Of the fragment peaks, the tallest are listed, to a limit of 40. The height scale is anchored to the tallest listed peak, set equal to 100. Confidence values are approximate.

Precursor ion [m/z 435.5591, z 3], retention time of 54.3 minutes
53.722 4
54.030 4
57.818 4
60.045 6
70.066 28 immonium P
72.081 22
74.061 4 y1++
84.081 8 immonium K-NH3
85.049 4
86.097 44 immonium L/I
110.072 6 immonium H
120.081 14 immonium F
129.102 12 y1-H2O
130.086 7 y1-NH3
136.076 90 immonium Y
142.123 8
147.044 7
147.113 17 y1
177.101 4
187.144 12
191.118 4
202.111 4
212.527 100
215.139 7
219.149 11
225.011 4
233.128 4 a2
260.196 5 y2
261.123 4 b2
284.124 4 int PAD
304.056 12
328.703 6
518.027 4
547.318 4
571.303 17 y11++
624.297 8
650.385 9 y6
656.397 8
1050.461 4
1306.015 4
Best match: YPADHAFATALK
Confidence: probable
Mods: none; Elemental formula: C61H89N15O17; Calculated monoisotopic mass: 1303.6561 Da; Taxon: Cryptococcus neoformans; Neutral mass: 1303.655 Da

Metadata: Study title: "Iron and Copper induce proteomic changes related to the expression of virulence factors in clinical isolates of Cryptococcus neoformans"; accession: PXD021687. The sample material stems from Cryptococcus neoformans VNI. Sample conditions: strain: clinical isolate 2807 (VNI); material: cytoplasmic protein extract of yeast cells; medium: minimal medium. Proteins were proteolysed with trypsin. Run on Q Exactive HF.